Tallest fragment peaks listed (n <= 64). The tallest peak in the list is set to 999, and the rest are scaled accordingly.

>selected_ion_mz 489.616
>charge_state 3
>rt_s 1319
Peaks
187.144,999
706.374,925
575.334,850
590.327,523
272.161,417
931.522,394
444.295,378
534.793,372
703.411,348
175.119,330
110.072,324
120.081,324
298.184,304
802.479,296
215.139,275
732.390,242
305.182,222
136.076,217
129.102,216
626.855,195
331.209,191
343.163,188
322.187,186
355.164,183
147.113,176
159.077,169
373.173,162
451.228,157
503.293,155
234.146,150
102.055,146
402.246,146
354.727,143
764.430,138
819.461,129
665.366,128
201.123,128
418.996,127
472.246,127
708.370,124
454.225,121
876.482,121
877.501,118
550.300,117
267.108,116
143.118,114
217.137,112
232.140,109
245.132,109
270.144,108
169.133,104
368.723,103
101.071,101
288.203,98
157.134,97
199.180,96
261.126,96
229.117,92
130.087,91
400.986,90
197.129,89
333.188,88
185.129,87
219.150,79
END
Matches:
* TLALHEVLSTLNR - 0.99
Elemental formula: C64H111N19O20 | Calculated monoisotopic mass: 1465.8253 Da | Bond coverage: 9 of 12 | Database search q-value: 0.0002 | Source protein: DUF58 domain-containing protein (VC_A0174, Q9KMZ2) | Protein positions: 182-194 | Protein's organism: Vibrio cholerae | Neutral mass: 1465.826 Da
Explained peaks: imm(E) (102.055) | imm(H) (110.072) | y1+ (175.119) | a2+ (187.144) | b2-H2O+ (197.129) | b2+ (215.139) | ALH internal (322.187) | b6++ (333.188) | y3+ (402.246) | ALHE internal (451.228) | y4+ (503.293) | y9++ (534.793) | y5+ (590.327) | y11++ (626.855) | b6+ (665.366) | y6+ (703.411) | b7+ (764.430) | y7+ (802.479) | y8+ (931.522)

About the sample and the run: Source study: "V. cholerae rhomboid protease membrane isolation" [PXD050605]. Source species: Vibrio cholerae O1 biovar El Tor str. N16961. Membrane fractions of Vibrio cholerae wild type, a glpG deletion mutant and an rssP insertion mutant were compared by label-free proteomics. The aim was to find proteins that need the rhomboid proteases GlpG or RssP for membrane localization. Sample details: strain: N16961; material: membrane fraction; fraction: gel band 10. Proteins were digested with trypsin. The mass spectrometer used for acquisition was Orbitrap Fusion Lumos.